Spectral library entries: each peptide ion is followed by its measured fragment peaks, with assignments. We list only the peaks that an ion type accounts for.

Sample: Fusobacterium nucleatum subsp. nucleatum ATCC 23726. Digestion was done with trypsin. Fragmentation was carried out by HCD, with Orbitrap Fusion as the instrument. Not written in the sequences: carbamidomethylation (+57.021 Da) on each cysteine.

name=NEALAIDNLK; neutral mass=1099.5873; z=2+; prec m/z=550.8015
* 129.102 999 y1-H2O
* 130.086 160 y1-NH3
* 147.113 371 y1
* 157.134 149 int. AL-CO
* 185.128 205 int. AL
* 216.098 581 a2
* 226.082 316 b2-H2O
* 227.066 117 b2-NH3
* 230.077 123 int. DN
* 244.093 920 b2
* 256.166 124 int. ALA
* 260.197 186 y2
* 298.104 166 b3-NH3
* 315.130 613 b3
* 343.162 200 int. IDN
* 374.240 270 y3
* 414.199 163 int. AIDN
* 489.267 360 y4
* 602.351 297 y5
* 673.388 509 y6
* 786.472 276 y7
* 857.510 257 y8
Confidence in the match: 99%

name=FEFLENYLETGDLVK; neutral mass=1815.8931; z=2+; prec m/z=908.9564
* 147.113 140 y1
* 231.098 75 int. ET
* 233.165 194 int. FL-CO
* 243.134 119 int. LE
* 246.182 75 y2
* 249.124 476 a2
* 261.160 127 int. FL
* 274.104 65 int. TGD
* 277.119 999 b2
* 357.177 88 int. LEN
* 359.266 96 y3
* 387.188 74 int. TGDL
* 389.147 66 int. ENY-H2O
* 390.203 67 int. EFL
* 391.199 74 int. NYL
* 407.157 69 int. ENY
* 424.187 266 b3
* 531.314 102 y5
* 632.362 226 y6
* 761.405 173 y7
* 874.488 231 y8
* 1037.551 125 y9
* 1151.593 155 y10
* 1280.639 163 y11
* 1393.718 76 y12
Confidence in the match: 99%

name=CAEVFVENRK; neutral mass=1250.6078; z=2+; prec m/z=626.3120
* 129.102 59 y1-H2O
* 133.043 146 a1
* 204.081 630 a2
* 232.075 543 b2
* 343.108 54 b3-H2O
* 361.119 999 b3
* 417.258 232 y3
* 460.187 75 b4
* 546.301 244 y4
* 645.370 351 y5
* 775.413 81 y6-NH3
* 792.438 847 y6
* 891.507 429 y7
* 1002.540 58 y8-H2O
* 1020.549 383 y8
* 1091.586 84 y9
Confidence in the match: 99%